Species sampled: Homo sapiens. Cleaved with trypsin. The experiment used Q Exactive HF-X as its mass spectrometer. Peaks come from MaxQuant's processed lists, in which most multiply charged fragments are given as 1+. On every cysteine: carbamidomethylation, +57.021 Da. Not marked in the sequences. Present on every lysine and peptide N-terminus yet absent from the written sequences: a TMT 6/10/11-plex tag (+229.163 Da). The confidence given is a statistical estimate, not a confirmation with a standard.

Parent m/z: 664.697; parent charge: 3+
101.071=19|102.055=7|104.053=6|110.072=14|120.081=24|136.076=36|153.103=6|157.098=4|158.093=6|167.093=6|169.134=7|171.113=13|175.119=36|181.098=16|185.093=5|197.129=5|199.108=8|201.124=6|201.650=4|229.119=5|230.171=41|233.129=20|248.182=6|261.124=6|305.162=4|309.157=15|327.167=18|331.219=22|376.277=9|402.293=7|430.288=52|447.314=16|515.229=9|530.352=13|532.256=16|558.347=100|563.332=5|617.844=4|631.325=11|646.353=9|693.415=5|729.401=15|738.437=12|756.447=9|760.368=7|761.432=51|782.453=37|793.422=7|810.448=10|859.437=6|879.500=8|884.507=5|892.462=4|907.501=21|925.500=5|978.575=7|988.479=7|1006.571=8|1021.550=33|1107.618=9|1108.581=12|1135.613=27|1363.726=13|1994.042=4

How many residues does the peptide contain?
The peptide is 15 residues long.

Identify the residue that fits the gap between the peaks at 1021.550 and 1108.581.
The observed gap, 87.031, agrees with the residue mass of serine (S), 87.032.

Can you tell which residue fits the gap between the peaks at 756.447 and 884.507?
The distance between the peaks is 128.060, which fits the residue mass of glutamine (Q), 128.059.

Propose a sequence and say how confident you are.
- TVQPTQSPYPTQLFR | 99%

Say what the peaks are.
y1 at 175.119 | y4 at 563.332 | y6 at 761.432 | y8 at 1021.550 | y9 at 1108.581 | b1 at 331.219 | b2 at 430.288 | b3 at 558.347 | b5 at 756.447 | b6 at 884.507 | y1-NH3 at 158.093 | y2-NH3 at 305.162 | b5-H2O at 738.437 | a2 at 402.293 | a3 at 530.352 | int SP-CO at 157.098 | int PT-CO at 171.113 | int PT-H2O at 181.098 | int SP at 185.093 | int PT at 199.108 | int PY-CO at 233.129 | int PY at 261.124 | int QPT-H2O at 309.157 | int QPT at 327.167 | immonium Q at 101.071 | immonium F at 120.081 | immonium Y at 136.076 | tag ion at 230.171

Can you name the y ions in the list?
y1, y4, y6, y8 and y9.

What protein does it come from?
ETS-related transcription factor Elf-1 (ELF1, P32519), residues 370 to 384.

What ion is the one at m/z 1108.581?
m/z 1108.581 is identified as y9, representing the last 9 residues (SPYPTQLFR), charge 1+.